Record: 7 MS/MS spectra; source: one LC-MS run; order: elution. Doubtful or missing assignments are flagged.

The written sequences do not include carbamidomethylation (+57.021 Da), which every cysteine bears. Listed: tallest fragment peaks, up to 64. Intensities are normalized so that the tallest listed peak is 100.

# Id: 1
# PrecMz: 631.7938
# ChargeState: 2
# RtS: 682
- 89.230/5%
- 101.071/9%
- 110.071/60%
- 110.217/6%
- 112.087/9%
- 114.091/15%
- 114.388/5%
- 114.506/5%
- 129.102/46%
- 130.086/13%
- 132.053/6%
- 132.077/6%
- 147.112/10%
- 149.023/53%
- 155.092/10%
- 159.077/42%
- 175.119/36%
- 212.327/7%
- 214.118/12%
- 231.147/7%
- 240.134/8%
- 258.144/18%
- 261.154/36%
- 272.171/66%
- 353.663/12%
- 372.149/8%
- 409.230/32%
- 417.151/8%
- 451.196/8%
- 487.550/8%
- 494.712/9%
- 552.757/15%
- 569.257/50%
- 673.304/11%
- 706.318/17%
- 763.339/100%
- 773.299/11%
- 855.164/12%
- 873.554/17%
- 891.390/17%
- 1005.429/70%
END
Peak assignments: 175.119: y1, 272.171: y2, 409.230: y3, 569.257: y4, 706.318: y5, 353.663: y5++, 763.339: y6, 891.390: y7, 552.757: y9++, 159.077: b2, 258.144: b3, 494.712: y8-NH3++, 240.134: b3-H2O, 214.118: internal VN, 101.071: Q immonium, 110.071: H immonium, 112.087: R-NH3 immonium
Likeliest peptide: SAVNQGHCHPR - confident
Elemental formula: C50H79N21O16S | Intensity explained: 57% | Termini: one end was not made by the enzyme | Residues the ladder does not order: S1-A2

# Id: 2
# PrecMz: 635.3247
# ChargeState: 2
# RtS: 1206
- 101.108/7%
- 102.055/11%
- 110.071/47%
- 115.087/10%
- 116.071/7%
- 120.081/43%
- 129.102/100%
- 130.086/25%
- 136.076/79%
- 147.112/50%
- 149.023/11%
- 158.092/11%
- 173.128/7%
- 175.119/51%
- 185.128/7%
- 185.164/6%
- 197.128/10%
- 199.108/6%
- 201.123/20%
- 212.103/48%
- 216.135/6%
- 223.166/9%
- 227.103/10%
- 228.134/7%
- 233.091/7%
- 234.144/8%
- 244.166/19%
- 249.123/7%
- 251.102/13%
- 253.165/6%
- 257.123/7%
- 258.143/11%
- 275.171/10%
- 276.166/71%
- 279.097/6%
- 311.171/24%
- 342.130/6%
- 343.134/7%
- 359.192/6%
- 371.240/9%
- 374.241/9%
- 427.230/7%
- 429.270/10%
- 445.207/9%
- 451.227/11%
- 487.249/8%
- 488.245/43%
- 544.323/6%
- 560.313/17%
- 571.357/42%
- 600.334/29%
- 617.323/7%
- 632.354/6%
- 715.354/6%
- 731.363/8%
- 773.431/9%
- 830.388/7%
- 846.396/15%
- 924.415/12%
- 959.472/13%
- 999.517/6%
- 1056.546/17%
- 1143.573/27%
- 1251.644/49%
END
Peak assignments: 175.119: y1, 276.166: y2, 488.245: y4, 731.363: y6, 846.396: y7, 959.472: y8, 212.103: b2, 311.171: b3, 158.092: y1-NH3, 101.108: K immonium
Likeliest peptide: PNVIDKDPDTR - confident
Elemental formula: C53H88N16O20 | Intensity explained: 25% | Residues the ladder does not order: P1-N2, K6-D7, P8-D9

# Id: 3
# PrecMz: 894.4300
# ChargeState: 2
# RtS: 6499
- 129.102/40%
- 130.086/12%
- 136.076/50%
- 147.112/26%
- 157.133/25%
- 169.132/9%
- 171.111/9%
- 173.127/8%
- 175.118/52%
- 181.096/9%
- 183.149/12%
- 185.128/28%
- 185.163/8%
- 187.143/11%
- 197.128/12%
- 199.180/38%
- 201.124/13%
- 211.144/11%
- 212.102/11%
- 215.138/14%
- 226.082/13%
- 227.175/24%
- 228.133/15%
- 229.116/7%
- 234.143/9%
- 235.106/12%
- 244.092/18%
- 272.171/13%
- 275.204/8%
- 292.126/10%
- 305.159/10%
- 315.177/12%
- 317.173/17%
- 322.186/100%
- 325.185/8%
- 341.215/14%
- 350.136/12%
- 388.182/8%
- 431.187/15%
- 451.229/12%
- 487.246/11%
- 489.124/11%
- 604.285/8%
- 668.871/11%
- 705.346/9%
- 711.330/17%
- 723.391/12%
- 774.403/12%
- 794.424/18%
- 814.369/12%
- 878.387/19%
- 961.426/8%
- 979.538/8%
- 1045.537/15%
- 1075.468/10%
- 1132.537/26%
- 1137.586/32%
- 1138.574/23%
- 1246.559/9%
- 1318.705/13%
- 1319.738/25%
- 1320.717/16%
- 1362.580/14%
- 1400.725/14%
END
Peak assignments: none
Likeliest peptide: unidentified

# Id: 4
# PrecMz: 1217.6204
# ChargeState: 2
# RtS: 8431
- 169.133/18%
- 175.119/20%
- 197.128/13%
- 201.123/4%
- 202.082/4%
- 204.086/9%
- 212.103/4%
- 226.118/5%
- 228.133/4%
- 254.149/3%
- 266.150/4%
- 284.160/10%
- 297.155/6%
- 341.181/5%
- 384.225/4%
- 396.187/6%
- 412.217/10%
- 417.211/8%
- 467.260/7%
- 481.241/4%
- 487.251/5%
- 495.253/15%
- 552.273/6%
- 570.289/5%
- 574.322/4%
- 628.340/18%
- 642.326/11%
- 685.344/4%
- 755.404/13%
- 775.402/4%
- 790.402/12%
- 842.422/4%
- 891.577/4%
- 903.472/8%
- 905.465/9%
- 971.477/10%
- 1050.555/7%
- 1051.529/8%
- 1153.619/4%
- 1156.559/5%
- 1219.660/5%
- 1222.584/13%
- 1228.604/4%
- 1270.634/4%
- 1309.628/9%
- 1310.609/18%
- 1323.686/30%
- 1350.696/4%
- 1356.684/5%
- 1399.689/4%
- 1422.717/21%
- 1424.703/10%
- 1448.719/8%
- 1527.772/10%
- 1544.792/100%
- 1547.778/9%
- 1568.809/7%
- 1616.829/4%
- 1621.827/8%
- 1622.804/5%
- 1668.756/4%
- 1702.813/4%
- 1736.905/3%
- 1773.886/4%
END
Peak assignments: 574.322: y5, 790.402: y7, 903.472: y8, 1050.555: y9, 1350.696: y12, 1544.792: y14, 1773.886: y17, 417.211: b4, 685.344: y6-H2O, 1527.772: y14-NH3, 642.326: b7-H2O, 266.150: internal APP, 284.160: internal PVS, 341.181: internal PVSG, 396.187: internal PPSN, 412.217: internal PVSGA, 495.253: internal PPSNV
Likeliest peptide: VGYPVSGASAPPSNVFLSEANLEK as its M+1 isotope - fairly confident
Elemental formula: C109H169N27O36 | Intensity explained: 37% | Residues the ladder does not order: V1-P4, V5-G7, A8-A10, S13-V15, S18-E19, A20-K24

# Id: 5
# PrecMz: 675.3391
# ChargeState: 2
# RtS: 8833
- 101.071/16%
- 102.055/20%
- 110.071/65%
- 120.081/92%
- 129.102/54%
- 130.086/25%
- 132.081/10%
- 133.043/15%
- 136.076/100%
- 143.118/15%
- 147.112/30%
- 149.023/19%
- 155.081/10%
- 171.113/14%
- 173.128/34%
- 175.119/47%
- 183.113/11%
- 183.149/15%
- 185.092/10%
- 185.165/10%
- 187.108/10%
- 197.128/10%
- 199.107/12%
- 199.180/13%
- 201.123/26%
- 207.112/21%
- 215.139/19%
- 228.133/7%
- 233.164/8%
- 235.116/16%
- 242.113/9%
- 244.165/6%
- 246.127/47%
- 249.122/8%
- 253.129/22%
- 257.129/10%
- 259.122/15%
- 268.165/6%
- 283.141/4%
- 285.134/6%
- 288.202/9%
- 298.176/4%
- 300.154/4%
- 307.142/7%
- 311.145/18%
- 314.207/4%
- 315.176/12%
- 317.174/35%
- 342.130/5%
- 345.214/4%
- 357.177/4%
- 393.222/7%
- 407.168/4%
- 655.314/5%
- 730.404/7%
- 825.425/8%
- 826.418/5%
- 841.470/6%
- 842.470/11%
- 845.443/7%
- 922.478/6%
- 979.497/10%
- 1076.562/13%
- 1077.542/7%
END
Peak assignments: 175.119: y1, 393.222: y3, 655.314: y5, 825.425: y7, 922.478: y8, 979.497: y9, 1076.562: y10, 133.043: a1, 246.127: a2, 268.165: internal LPG, 120.081: F immonium
Likeliest peptide: CLPGPGLFDAFR - fairly confident
Elemental formula: C62H92N16O16S | Intensity explained: 23% | Termini: one end was not made by the enzyme | Residues the ladder does not order: C1-L2, G6-L7, F8-D9, A10-F11

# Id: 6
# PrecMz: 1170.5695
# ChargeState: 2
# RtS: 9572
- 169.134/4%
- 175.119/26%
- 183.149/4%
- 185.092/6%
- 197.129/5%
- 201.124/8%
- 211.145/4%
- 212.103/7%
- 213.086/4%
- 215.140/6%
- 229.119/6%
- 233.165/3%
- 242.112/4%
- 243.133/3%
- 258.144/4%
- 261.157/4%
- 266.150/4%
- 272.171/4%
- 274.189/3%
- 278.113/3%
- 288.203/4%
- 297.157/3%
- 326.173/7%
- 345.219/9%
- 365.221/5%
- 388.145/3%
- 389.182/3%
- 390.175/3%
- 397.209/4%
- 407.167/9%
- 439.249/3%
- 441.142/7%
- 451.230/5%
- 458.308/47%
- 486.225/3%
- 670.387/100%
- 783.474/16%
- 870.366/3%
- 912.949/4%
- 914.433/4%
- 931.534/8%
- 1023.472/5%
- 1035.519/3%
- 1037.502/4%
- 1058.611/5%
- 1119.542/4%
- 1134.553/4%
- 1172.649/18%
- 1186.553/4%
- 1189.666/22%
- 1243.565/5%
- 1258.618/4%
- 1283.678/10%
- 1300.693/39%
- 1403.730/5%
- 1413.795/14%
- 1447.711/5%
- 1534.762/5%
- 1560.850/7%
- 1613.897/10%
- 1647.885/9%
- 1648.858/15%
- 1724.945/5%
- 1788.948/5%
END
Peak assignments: 175.119: y1, 274.189: y2, 345.219: y3, 458.308: y4, 670.387: y6, 783.474: y7, 1058.611: y9, 1172.649: y10, 1300.693: y11, 1413.795: y12, 1560.850: y13, 1647.885: y14, 388.145: b4, 1283.678: y11-NH3, 183.149: internal IP-CO, 185.092: internal PD-CO, 201.124: internal DL-CO, 211.145: internal IP, 213.086: internal PD, 229.119: internal DL, 233.165: internal FI-CO, 261.157: internal FI, 326.173: internal IPD, 390.175: internal NQF, 397.209: internal PDLA
Likeliest peptide: TN(+0.98)GNTGM(+15.99)SFIQNQFIPDLAVR - leaning; or TNGN(+0.98)TGM(+15.99)SFIQNQFIPDLAVR - doubtful

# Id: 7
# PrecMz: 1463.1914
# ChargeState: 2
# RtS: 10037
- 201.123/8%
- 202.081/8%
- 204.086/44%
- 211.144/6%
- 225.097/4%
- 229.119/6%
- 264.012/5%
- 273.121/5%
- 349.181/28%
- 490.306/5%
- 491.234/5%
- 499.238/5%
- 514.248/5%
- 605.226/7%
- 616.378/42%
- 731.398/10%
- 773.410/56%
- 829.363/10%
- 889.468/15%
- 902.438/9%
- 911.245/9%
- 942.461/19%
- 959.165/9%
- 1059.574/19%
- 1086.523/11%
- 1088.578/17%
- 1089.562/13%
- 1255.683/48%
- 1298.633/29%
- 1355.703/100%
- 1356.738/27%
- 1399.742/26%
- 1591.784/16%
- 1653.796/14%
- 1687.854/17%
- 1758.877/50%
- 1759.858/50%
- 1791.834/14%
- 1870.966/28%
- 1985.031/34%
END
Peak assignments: 349.181: y3, 773.410: y7, 1355.703: y13, 202.081: b2, 942.461: y18-NH3++
Likeliest peptide: NSGQLYAECPVDSFPGISVEPVIDSSR as its M+2 isotope - tentative

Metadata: The analysed material came from Schistosoma mansoni. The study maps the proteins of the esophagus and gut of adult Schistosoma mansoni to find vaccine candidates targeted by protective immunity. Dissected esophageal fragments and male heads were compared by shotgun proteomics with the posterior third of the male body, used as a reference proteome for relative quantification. Sample conditions: material: male head; time: adult, 45 days after mouse infection; sex: male. The peptides come from proteins digested with trypsin.